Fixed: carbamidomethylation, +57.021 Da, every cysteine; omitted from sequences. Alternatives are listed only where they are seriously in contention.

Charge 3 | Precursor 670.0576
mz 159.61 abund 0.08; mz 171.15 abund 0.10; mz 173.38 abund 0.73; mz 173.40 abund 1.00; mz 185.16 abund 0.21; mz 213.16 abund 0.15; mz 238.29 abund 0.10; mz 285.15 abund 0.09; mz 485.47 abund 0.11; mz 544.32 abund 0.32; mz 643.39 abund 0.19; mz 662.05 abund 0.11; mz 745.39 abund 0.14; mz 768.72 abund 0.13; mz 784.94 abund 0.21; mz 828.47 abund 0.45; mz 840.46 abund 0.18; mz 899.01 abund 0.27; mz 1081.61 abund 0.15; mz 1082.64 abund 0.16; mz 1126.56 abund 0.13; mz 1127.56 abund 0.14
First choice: LVVQGVDKELVGQVAANIR
Reliability: highly likely, 90%
Not ruled out: n/a
Molecular formula: C88H154N26O27; Cleavages seen: 5 of 18; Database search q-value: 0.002; Protein: Large ribosomal subunit protein uL6 (rplF, A0A0D8FYR3); Protein's organism: Ferrimicrobium acidiphilum; Neutral mass: 2007.151 Da; Order not fixed by the main ion series: L1-V2, V3-Q4, G5-V11, G12-Q13, A15-R19
Fragment assignments:
mz 159.61 abund 0.08 unknown; mz 171.15 abund 0.10 unknown; mz 173.38 abund 0.73 unknown; mz 173.40 abund 1.00 unknown; mz 185.16 abund 0.21 a2; mz 213.16 abund 0.15 b2; mz 238.29 abund 0.10 unknown; mz 285.15 abund 0.09 int VQG; mz 485.47 abund 0.11 unknown; mz 544.32 abund 0.32 y5; mz 643.39 abund 0.19 y6; mz 662.05 abund 0.11 unknown; mz 745.39 abund 0.14 unknown; mz 768.72 abund 0.13 unknown; mz 784.94 abund 0.21 y15++; mz 828.47 abund 0.45 y8; mz 840.46 abund 0.18 y16-NH3++; mz 899.01 abund 0.27 unknown; mz 1081.61 abund 0.15 unknown; mz 1082.64 abund 0.16 unknown; mz 1126.56 abund 0.13 unknown; mz 1127.56 abund 0.14 unknown

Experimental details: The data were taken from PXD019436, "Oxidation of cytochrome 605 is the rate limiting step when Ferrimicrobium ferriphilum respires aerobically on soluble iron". This one is from Ferrimicrobium acidiphilum DSM 19497. Experimental condition: run type: fraction series; strain: DSM 19497; material: cells; fraction: basic reverse phase fraction 04. Proteins were proteolysed with trypsin. Note that the data were acquired on Orbitrap Fusion with HCD fragmentation.